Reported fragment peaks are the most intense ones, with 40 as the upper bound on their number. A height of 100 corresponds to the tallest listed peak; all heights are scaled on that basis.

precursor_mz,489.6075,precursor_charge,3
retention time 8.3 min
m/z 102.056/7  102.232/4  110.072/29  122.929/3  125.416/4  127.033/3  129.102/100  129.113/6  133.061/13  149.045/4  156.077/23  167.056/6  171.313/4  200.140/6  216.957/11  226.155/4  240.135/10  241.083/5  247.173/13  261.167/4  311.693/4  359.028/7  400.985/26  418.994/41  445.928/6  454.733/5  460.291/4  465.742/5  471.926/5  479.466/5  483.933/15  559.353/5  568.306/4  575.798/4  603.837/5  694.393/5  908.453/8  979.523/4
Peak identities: 133.061 (y1) | 460.291 (y4) | 559.353 (y5) | 261.167 (b4²⁺) | 908.453 (b7) | 454.733 (b7²⁺) | 568.306 (b9²⁺) | 603.837 (b10²⁺) | 483.933 (precursor-NH3³⁺) | 102.056 (imm E) | 110.072 (imm H) | 129.113 (imm R)
Candidates:
1) KRHVEEEVKAKN | 99%
Share of listed intensity explained: 25% | Cleavages seen: 6 of 11

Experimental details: Organism of origin: Siniperca chuatsi. Experimental condition: material: fermented fish (Chouguiyu); treatment: spontaneous fermentation; time: 8 days fermentation; extract: peptide extract (0.01 M HCl, ethanol deproteinised). The peptides were measured without protease digestion. MS/MS on Q Exactive HF, fragmentation by HCD.